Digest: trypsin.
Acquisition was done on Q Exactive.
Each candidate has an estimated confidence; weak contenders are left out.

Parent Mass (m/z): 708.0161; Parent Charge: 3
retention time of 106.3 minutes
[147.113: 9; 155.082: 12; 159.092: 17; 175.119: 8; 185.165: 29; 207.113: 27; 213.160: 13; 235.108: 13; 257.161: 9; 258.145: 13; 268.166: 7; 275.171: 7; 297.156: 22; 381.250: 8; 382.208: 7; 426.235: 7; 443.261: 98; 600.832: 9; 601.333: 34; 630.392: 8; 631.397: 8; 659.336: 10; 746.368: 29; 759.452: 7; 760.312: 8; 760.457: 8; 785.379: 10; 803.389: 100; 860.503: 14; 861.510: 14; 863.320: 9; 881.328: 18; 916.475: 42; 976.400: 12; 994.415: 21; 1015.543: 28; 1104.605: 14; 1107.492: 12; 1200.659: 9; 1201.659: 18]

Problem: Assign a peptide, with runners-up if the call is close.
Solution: SFC(cam)SMGGPGLIVIGSSEPAQK
Confidence in the match: very strong

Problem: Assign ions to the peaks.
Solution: y1 (147.113), int GP (155.082), int IV-CO (185.165), a2 (207.113), int IV (213.160), b2 (235.108), y2-H2O (257.161), y2-NH3 (258.145), int PGL (268.166), y2 (275.171), int PAQ (297.156), int PGLI (381.250), y4-NH3 (426.235), y4 (443.261), y6 (659.336), y7 (746.368), y8-H2O (785.379), y8 (803.389), b9-H2O (863.320), b9 (881.328), y9 (916.475), b10-H2O (976.400), b10 (994.415), y10 (1015.543), b11 (1107.492)

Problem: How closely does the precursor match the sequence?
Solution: Using the theoretical m/z of 708.0151, one obtains an error of +1.4 ppm.

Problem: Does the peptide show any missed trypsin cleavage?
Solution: Zero.

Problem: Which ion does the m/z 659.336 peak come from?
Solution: The ion y6 accounts for m/z 659.336: the last 6 residues (SEPAQK), charge 1+.

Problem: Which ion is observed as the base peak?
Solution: The signal at m/z 803.389 is annotated y8: the last 8 residues (GSSEPAQK), charge 1+.